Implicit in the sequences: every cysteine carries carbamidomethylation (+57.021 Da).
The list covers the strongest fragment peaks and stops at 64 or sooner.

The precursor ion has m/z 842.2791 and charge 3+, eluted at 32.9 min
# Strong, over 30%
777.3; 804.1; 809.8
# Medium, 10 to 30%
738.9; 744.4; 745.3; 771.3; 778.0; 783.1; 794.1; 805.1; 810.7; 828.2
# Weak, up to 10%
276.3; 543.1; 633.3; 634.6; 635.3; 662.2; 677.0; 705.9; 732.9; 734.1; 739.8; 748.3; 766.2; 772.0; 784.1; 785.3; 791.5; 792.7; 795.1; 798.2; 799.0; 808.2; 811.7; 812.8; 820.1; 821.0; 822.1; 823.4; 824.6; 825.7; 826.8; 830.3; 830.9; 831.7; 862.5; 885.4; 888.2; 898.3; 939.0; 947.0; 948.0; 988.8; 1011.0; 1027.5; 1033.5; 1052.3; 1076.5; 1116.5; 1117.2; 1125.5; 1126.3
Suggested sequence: DCKEEENKS(+79.97)S(+79.97)S(+79.97)EGGDAGNDTR (confident)
Elemental formula: C85H140N29O52P3S
Monoisotopic mass: 2523.8136 Da
Error: +0.8 ppm
Share of listed intensity explained: 32%
Backbone bonds with an ion: 8 of 20
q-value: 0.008
Organism: Mus musculus
Measured neutral mass: 2523.815 Da
Stretches of unproven order: C2-E5, N7-K8, S9-E12, A16-G17, N18-R21
Explained peaks: prec-H3PO4+++ (809.8) | y20+++ (804.1) | b19++ or y19++ (1125.5) | b19-H3PO4++ or y19-H3PO4++ (1076.5) | y9 (862.5) | b6 (791.5) | b15++ (947.0) | y6 (633.3) | b5 (662.2) | b17++ (1011.0) | b8 (1033.5) | b10-H3PO4++ (635.3) | y7 (748.3)

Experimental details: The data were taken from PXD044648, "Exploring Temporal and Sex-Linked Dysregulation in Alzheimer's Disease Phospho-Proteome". The sample derives from Mus musculus. Sample details: material: hippocampus; time: 9 months of age; extract: TiO2-enriched phosphopeptides. Protease: trypsin. These are CID spectra acquired on LTQ Orbitrap Elite. Fragment tolerance: 0.5 m/z.